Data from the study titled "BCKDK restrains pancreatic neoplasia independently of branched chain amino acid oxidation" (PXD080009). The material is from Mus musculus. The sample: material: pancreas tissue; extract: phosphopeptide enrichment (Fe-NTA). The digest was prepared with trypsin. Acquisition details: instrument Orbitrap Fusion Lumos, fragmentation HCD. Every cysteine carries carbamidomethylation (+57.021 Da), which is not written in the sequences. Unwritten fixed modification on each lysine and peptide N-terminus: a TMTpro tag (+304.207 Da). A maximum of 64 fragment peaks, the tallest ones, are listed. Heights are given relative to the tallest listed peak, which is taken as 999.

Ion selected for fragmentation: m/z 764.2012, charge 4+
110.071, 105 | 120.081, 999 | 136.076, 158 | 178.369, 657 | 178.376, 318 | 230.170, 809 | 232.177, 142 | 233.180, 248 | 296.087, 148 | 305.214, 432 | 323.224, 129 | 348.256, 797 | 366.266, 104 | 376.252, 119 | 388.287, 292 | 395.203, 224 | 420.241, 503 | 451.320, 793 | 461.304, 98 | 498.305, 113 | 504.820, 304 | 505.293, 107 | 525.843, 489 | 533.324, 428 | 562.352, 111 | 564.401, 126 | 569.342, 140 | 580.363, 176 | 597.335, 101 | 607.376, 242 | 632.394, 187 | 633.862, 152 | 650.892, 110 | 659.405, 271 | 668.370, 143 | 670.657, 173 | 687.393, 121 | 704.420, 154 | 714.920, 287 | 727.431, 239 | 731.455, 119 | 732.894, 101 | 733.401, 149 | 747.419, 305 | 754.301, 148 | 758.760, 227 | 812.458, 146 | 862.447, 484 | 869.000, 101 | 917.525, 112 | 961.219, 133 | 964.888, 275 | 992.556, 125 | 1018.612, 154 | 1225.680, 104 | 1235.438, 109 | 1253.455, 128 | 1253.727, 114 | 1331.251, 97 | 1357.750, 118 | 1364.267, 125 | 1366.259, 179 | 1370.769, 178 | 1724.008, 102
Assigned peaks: 451.320 is y1, 580.363 is y2, 727.431 is y3, 659.405 is y6(2+), 731.455 is y11(3+), 420.241 is b1, 533.324 is b2, 632.394 is b3, 747.419 is b4, 862.447 is b5, 704.420 is b7(2+), 812.458 is b9(2+), 869.000 is b10(2+), 562.352 is y2-H2O, 650.892 is y6-NH3(2+), 120.081 is F immonium, 305.214 is cleaved tag
Likeliest peptide: DLVDDLKSELTGKFEK (confidence 99%)
Modified residues: only the fixed ones; Elemental formula: C113[13C]28H233N23[15N]8O41; Calculated mass: 3052.7802 Da; Organism: Mus musculus; Measured neutral mass: 3052.776 Da